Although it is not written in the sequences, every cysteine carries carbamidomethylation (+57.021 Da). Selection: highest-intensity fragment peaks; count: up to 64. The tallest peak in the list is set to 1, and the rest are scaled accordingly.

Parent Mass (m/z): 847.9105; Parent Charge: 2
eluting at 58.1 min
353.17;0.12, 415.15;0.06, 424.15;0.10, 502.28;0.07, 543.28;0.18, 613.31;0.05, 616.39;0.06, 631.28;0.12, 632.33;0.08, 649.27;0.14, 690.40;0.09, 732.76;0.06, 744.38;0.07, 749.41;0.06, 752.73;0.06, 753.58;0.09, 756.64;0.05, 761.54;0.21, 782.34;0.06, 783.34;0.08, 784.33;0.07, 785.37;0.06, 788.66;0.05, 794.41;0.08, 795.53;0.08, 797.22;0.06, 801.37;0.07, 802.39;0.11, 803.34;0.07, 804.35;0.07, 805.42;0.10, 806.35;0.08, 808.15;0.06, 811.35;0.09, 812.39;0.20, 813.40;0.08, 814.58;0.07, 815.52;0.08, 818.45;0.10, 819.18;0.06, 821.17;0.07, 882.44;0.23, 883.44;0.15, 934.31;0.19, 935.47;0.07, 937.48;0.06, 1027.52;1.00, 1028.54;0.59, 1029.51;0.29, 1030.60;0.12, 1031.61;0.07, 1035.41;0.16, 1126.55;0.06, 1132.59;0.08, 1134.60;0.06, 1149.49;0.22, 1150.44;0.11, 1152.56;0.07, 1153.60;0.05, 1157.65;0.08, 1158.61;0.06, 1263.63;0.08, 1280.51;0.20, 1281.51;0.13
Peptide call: LAMVMNTEDFPEGIK [almost certain, 99%]
Chemical formula: C74H119N17O24S2; Calculated mass: 1693.8055 Da; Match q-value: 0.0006; Protein: Regulatory subunit of protein kinase a-like protein (TCDM_02777, V5DLV2); Residues the ladder does not order: L1-V4, P11-K15
Ion assignments:
| m/z | ion |
|---|---|
| 415.15 | b4 |
| 543.28 | y5 |
| 690.40 | y6 |
| 744.38 | b7-NH3 |
| 761.54 | b7 |
| 805.42 | y7 |
| 934.31 | y8 |
| 935.47 | y8 M+1 |
| 1035.41 | y9 |
| 1132.59 | y10-NH3 |
| 1134.60 | b10-H2O |
| 1149.49 | y10 |
| 1150.44 | y10 M+1 |
| 1152.56 | b10 |
| 1153.60 | b10 M+1 |
| 1280.51 | y11 |
| 1281.51 | y11 M+1 |

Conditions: Biological source: Trypanosoma cruzi Dm28c. The peptides result from digestion with trypsin. These spectra were measured on LTQ Orbitrap XL ETD. Fragment tolerance: 0.5 m/z.